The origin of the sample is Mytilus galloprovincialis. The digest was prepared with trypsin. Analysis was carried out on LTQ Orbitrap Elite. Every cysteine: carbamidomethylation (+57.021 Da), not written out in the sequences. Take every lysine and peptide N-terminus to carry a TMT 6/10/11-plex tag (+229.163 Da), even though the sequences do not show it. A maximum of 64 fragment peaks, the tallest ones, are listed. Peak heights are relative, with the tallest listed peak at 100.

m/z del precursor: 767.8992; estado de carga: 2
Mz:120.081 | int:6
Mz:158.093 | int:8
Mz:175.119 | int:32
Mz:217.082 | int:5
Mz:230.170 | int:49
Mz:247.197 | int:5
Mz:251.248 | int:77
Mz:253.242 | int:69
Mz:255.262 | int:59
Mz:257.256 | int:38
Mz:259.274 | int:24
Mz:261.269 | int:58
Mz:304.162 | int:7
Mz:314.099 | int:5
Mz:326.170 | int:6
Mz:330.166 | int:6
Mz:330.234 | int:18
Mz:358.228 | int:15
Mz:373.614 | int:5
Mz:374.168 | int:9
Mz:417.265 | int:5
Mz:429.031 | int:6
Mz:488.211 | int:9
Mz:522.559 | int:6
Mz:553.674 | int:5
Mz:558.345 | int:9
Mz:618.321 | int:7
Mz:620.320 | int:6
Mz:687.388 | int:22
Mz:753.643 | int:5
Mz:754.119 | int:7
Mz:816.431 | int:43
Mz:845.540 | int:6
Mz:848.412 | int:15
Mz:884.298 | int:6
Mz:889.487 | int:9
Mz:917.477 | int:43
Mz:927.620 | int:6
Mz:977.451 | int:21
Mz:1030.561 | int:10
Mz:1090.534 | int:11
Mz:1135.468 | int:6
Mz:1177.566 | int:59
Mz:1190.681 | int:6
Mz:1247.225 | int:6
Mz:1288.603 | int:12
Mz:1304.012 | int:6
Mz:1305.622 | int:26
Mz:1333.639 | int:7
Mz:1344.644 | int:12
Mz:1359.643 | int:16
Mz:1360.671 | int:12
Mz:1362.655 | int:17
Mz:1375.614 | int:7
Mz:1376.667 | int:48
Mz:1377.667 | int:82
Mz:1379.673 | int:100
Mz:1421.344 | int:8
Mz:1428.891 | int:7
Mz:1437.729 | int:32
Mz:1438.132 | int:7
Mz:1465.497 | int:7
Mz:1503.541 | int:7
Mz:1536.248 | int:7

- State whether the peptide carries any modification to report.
  The answer is no.

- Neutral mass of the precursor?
  M = (m/z − 1.00728) × 2 = 1533.784 Da.

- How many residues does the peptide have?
  11 amino acid residues.

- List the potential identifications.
  * QSLEETLNSER (99%)

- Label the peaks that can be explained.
  * 1177.566 = y10
* 230.170 = intact tag
* 917.477 = b6
* 816.431 = b5
* 175.119 = y1
* 687.388 = b4
* 977.451 = y8
* 330.234 = a1
* 358.228 = b1
* 848.412 = y7
* 1360.671 = b10
* 1090.534 = y9
* 1030.561 = b7
* 374.168 = y3-NH3
* 488.211 = y4-NH3
* 889.487 = a6
* 558.345 = b3
* 158.093 = y1-NH3
* 618.321 = y5
* 304.162 = y2
* 330.166 = int. SLE
* 417.265 = a2

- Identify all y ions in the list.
  y1, y2, y5, y7, y8, y9 and y10.

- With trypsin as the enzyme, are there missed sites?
  Missed cleavages: none.

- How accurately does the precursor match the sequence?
  Taking 767.8992 as the calculated m/z, the error equals +0.1 ppm.